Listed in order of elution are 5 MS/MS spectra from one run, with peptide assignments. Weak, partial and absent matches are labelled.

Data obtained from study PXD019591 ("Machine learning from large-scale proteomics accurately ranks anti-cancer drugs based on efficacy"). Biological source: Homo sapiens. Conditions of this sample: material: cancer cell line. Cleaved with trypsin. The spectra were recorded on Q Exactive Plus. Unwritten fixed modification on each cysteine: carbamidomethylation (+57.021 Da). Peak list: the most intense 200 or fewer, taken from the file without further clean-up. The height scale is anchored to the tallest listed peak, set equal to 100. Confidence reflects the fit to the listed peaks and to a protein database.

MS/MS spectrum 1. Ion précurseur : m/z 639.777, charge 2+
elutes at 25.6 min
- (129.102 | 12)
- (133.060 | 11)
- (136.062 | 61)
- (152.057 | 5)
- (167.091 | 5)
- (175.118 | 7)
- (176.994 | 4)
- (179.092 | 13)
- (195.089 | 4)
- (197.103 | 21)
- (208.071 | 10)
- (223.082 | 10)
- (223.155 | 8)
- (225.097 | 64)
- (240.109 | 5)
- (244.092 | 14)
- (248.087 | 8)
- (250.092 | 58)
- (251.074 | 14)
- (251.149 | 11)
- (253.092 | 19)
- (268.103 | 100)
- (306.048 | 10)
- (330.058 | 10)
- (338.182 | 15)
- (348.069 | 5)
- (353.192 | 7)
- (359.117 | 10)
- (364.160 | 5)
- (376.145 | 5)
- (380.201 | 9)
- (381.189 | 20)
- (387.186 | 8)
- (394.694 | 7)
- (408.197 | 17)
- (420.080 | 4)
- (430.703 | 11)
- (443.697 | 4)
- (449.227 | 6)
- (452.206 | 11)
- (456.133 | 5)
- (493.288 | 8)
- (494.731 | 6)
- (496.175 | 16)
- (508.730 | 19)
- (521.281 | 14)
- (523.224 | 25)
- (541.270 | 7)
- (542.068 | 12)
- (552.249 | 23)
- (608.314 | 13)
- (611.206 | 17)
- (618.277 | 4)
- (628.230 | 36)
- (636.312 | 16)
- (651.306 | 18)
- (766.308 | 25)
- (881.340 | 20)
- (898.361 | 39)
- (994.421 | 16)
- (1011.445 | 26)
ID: (carb)-SHLGNVHDQDN (90%)
Identified fragments: y1 at 133.060, y2 at 248.087, y3 at 376.145, y5 at 628.230, y8 at 898.361, y9 at 1011.445, b2 at 268.103, b3 at 381.189, b5 at 552.249, b7 2+ at 394.694, b8 2+ at 452.206, y3-NH3 at 359.117, y5-NH3 at 611.206, y8-NH3 at 881.340, y9-NH3 at 994.421, b2-H2O at 250.092, b8-NH3 2+ at 443.697, a2 at 240.109, a3 at 353.192, int(HL-CO) at 223.155, int(HD-CO) at 225.097, int(DQ) at 244.092, int(HL) at 251.149, int(HD) at 253.092, int(GNVH) at 408.197, int(HDQD) at 496.175

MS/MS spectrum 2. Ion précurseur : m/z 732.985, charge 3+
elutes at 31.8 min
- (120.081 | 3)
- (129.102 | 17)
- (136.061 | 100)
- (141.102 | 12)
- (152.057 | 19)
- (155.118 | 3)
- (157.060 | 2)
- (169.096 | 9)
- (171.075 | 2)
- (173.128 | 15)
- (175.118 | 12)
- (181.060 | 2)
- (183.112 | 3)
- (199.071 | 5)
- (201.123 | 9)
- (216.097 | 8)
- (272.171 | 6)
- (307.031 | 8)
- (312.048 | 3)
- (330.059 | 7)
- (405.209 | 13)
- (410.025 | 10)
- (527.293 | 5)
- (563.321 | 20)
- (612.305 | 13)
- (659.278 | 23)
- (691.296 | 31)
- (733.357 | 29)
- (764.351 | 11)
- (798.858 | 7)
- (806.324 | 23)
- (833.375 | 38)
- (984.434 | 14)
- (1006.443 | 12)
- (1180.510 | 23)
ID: LSSQSS(ph)PIHSSTVDGNDTER (90%)
Identified fragments: y1 at 175.118, y3 at 405.209, y6 at 691.296, y7 at 806.324, y9 at 1006.443, y11 at 1180.510, y12 2+ at 659.278, y14 2+ at 764.351, b2 at 201.123, y15-H3PO4 2+ at 798.858, b2-H2O at 183.112, a2 at 173.128

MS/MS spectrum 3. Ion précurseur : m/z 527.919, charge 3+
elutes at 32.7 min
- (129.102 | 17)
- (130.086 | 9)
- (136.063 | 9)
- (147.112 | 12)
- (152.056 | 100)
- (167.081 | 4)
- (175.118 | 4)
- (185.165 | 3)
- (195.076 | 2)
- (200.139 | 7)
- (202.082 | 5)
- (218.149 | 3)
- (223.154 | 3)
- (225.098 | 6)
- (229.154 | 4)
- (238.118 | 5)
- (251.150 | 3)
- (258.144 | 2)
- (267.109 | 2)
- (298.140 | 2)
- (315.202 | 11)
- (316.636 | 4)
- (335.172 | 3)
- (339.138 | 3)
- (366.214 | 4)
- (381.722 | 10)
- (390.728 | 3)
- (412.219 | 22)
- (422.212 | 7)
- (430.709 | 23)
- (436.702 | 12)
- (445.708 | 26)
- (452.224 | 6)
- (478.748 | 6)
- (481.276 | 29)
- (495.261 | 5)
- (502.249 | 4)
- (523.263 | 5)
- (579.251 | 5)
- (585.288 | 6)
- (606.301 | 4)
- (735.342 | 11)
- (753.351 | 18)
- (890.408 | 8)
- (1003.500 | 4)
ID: HSNIATEHIPS(ph)PAK (99%)
Identified fragments: y1 at 147.112, y2 at 218.149, y3 at 315.202, y5 at 579.251, b2 at 225.098, b3 at 339.138, b4 at 452.224, b5 at 523.263, b7 at 753.351, b8 at 890.408, b8 2+ at 445.708, b9 at 1003.500, b9 2+ at 502.249, y1-H2O at 129.102, y1-NH3 at 130.086, y2-H2O at 200.139, y5-H3PO4 at 481.276, y7-H3PO4 2+ at 366.214, b6-H2O at 606.301, b7-H2O at 735.342, b8-H2O 2+ at 436.702, b11-H3PO4 2+ at 585.288, prec-H3PO4 3+ at 495.261, int(SN) at 202.082, int(HI-CO) at 223.154, int(HI) at 251.150, int(EH) at 267.109

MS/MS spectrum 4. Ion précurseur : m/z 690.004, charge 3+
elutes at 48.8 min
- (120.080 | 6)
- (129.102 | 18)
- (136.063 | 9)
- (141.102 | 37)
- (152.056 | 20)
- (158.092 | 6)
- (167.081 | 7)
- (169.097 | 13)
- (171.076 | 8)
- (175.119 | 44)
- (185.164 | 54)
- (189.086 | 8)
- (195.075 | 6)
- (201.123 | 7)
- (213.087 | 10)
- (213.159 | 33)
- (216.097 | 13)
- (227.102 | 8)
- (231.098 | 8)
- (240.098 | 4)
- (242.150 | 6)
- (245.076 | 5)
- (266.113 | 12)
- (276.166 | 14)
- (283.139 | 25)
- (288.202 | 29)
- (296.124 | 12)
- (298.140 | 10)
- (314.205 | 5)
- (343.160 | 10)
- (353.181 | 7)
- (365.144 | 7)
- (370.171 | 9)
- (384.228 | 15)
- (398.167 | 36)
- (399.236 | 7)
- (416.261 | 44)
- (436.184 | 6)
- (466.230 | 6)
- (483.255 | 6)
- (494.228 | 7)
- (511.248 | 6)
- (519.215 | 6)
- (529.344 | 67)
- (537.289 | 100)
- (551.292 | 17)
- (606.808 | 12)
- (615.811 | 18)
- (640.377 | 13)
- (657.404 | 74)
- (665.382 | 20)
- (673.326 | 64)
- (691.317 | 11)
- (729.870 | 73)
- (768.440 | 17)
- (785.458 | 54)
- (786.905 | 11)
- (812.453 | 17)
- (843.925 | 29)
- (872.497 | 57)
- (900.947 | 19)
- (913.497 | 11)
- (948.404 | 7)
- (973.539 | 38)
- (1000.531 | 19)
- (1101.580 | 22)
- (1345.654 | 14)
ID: VLTSS(ph)PEATETSQQLQLR (70%); or VLTS(ph)SPEATETSQQLQLR (20%); or VLTSSPEAT(ph)ETSQQLQLR (5%)
These differ only in where the modification sits.
Identified fragments (best match): y1 at 175.119, y2 at 288.202, y3 at 416.261, y4 at 529.344, y5 at 657.404, y6 at 785.458, y7 at 872.497, y8 at 973.539, b2 at 213.159, b3 at 314.205, y1-NH3 at 158.092, y3-NH3 at 399.236, y5-NH3 at 640.377, y6-NH3 at 768.440, b9-H2O at 948.404, a2 at 185.164, int(PEA) at 298.140

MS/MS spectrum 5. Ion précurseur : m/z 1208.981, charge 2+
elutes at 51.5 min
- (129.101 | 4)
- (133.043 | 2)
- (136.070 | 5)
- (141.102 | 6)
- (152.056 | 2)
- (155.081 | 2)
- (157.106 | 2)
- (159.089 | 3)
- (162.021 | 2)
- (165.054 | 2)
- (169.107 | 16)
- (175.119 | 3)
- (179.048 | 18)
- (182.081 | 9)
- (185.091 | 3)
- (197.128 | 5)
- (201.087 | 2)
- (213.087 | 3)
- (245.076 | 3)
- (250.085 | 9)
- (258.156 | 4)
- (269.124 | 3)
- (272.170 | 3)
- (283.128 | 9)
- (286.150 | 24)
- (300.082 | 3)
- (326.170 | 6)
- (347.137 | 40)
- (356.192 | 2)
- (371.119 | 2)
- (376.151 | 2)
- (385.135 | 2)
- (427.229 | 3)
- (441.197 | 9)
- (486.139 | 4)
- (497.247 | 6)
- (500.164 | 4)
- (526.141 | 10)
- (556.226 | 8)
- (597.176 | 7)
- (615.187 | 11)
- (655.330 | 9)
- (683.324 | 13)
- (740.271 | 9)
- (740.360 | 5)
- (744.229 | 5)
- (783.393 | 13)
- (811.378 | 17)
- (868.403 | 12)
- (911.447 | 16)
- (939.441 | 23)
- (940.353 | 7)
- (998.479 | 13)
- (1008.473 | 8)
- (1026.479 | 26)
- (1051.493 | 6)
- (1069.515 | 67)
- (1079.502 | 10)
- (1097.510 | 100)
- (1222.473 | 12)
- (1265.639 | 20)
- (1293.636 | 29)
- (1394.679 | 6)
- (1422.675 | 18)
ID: REPGGWGAGASAPVEDDS(ph)DAETY (98%)
Identified fragments: y1 at 182.081, y2 at 283.128, b2 at 286.150, b5 at 497.247, b6 at 683.324, b8 at 811.378, b9 at 868.403, b10 at 939.441, b11 at 1026.479, b12 at 1097.510, b14 at 1293.636, b15 at 1422.675, y11-H3PO4 at 1222.473, b2-NH3 at 269.124, b12-H2O at 1079.502, a2 at 258.156, a6 at 655.330, a8 at 783.393, a10 at 911.447, a11 at 998.479, a12 at 1069.515, a14 at 1265.639, a15 at 1394.679, int(PG) at 155.081, int(PV) at 197.128, int(AE) at 201.087, int(ED) at 245.076, int(PVE) at 326.170, int(PVED) at 441.197, int(PVEDD) at 556.226, imm(W) at 159.089